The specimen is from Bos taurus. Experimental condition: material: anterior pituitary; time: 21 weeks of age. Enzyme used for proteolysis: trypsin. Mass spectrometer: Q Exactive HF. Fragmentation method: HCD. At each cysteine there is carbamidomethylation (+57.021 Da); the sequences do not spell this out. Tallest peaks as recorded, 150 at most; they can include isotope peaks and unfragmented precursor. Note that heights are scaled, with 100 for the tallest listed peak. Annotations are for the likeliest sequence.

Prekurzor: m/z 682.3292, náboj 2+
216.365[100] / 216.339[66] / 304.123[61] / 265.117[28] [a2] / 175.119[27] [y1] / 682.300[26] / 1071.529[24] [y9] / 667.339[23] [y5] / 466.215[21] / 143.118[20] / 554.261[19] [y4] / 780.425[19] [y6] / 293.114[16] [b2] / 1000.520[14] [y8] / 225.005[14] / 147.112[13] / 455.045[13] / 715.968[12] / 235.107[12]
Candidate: EYAGYLLYSER - confident
Modified residues: none; Molecular formula: C63H90N14O20; Monoisotopic mass: 1362.6456 Da; Precursor mass error: -1.3 ppm; Intensity explained: 32%; Bond coverage: 6 of 10; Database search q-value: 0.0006; Protein match: Prolow-density lipoprotein receptor-related protein 1 (LRP1, E1BGJ0); Location: 2196-2206; Protein's organism: Bos taurus; Precursor neutral mass: 1362.644 Da; Order not fixed by the main ion series: E1-Y2, G4-Y5, Y8-E10